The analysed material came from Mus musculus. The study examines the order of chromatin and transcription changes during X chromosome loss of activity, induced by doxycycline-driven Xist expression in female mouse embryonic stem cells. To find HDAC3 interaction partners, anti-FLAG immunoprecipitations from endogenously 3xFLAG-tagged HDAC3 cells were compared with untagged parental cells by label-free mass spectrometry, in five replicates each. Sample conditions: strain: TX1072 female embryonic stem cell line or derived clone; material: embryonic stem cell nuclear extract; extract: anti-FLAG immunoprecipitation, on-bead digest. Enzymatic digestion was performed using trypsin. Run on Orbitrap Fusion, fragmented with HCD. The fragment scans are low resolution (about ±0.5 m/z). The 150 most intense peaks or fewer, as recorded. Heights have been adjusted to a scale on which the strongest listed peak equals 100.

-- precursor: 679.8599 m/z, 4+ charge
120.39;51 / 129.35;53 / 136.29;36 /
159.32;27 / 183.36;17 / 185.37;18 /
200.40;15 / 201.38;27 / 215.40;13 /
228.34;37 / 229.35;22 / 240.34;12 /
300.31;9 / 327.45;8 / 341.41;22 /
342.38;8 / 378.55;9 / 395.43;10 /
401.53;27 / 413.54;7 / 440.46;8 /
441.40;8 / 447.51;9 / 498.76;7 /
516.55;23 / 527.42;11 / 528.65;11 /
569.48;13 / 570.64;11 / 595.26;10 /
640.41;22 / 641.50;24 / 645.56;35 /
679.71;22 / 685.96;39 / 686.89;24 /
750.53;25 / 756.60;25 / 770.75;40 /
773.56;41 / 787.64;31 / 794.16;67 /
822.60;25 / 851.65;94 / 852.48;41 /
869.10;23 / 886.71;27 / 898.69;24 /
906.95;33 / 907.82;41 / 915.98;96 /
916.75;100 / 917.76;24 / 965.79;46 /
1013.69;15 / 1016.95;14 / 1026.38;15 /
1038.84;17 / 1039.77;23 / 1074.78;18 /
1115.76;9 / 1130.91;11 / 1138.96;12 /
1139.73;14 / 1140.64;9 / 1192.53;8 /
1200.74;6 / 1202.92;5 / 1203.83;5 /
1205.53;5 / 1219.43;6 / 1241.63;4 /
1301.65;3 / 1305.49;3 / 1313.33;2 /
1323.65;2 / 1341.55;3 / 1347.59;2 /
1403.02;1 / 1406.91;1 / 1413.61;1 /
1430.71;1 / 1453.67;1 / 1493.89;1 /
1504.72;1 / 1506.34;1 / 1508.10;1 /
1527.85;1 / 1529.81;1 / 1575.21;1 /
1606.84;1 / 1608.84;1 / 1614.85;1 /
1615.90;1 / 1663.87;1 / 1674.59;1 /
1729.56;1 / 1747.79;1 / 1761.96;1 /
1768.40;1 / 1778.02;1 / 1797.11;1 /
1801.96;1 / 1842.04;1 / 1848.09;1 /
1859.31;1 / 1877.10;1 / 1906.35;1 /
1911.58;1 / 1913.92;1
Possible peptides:
- LNLVEAFVEDSELRQSLQEDLLR, 0.99
PTMs: none
Matched intensity: 46%
From protein: DNA mismatch repair protein Msh2 (Msh2, P43247)
Protein's organism: Mus musculus
Ion assignments: F immonium 120.39; a2 200.40; y3 2+ 201.38; b2 228.34; b3 341.41; y3 401.53; b4 440.46; y4 516.55; b5 569.48; b6 640.41; y5 645.56; y11 2+ 685.96; y12 2+ 750.53; y6-NH3 756.60; y6 773.56; b7 787.64; y13 2+ 794.16; y14 2+ 851.65; y7 or b8 886.71; y15 2+ or b16 2+ 915.98; y16 2+ 965.79; y18 2+ 1074.78; b11-NH3 1200.74